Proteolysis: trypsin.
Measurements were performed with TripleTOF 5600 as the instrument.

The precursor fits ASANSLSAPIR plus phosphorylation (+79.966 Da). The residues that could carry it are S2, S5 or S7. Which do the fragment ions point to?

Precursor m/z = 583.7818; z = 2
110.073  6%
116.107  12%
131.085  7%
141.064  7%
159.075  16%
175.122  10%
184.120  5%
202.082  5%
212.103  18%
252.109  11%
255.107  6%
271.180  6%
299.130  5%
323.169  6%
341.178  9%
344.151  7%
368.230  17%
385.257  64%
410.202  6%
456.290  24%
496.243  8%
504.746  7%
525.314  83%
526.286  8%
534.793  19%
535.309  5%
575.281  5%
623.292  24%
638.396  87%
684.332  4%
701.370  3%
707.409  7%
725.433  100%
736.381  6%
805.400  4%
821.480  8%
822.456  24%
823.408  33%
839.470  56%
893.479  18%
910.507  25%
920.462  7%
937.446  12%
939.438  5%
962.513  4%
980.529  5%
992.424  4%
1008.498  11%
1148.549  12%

S7 accounts for y5 at 623.292 and y6 at 736.381, which S5 cannot do. Take b2 at 159.075, y5 at 623.292 and y7 at 823.408: this evidence fits S7 and not S2. With the modification at S7, the peptide reads ASANSLS[Phospho]APIR.

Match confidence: 99%
Marked peaks: b2-H2O at 141.064; b2 at 159.075; y1 at 175.122; NS internal at 202.082; b3-H2O at 212.103; y2-NH3 at 271.180; b4 at 344.151; y3-NH3 at 368.230; y3 at 385.257; y4 at 456.290; y9-NH3++ at 496.243; y9++ at 504.746; y5-H3PO4 at 525.314; precursor-H3PO4++ at 534.793; y5 at 623.292; y6-H3PO4 at 638.396; b8-H3PO4 at 684.332; y7-H3PO4 at 725.433; y6 at 736.381; y7-H2O at 805.400; y7 at 823.408; y8-H3PO4 at 839.470; y9-H3PO4 at 910.507; y8 at 937.446; y9 at 1008.498